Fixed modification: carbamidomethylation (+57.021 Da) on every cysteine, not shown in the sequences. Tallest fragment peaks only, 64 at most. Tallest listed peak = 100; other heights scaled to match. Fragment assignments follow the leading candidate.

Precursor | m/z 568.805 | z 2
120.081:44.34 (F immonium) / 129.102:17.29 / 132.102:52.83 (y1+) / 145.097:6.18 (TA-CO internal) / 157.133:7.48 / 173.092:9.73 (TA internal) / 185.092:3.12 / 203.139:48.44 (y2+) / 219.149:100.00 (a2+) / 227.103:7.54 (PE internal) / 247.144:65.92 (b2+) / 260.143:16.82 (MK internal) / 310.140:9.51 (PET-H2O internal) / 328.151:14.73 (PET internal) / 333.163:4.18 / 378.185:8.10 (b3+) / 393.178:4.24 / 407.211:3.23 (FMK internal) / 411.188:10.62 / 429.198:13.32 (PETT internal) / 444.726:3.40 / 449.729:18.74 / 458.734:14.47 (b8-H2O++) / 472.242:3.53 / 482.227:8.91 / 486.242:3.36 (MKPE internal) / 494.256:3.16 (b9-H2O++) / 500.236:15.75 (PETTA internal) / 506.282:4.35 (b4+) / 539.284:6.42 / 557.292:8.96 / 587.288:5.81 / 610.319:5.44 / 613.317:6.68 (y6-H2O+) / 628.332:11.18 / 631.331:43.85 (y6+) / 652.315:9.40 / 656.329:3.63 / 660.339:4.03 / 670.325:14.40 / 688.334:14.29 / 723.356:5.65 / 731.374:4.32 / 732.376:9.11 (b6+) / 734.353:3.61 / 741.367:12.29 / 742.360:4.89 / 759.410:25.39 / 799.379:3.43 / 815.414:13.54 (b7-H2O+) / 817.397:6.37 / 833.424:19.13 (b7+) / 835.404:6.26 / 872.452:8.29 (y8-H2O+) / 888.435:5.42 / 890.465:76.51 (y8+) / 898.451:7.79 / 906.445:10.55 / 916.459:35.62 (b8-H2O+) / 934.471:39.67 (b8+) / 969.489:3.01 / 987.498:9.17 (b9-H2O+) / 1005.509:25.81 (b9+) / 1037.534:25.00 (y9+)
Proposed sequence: VFMKPETTAL [99%]
Mods: none
Chemical formula: C52H85N11O15S
Intensity explained: 74%
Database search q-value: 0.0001
Protein: Cyclic pyranopterin monophosphate synthase (moaC, A0A0D8FXC7)
Taxon: Ferrimicrobium acidiphilum
Specificity: one end was not made by the enzyme

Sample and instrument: The sample was prepared from Ferrimicrobium acidiphilum DSM 19497. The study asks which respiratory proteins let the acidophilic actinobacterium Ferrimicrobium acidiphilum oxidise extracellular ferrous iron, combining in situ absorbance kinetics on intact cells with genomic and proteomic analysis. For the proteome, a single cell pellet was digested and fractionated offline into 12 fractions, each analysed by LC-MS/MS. Sample details: strain: DSM 19497; material: cells. The enzyme used for digestion was trypsin. Acquisition details: instrument Orbitrap Fusion, fragmentation HCD.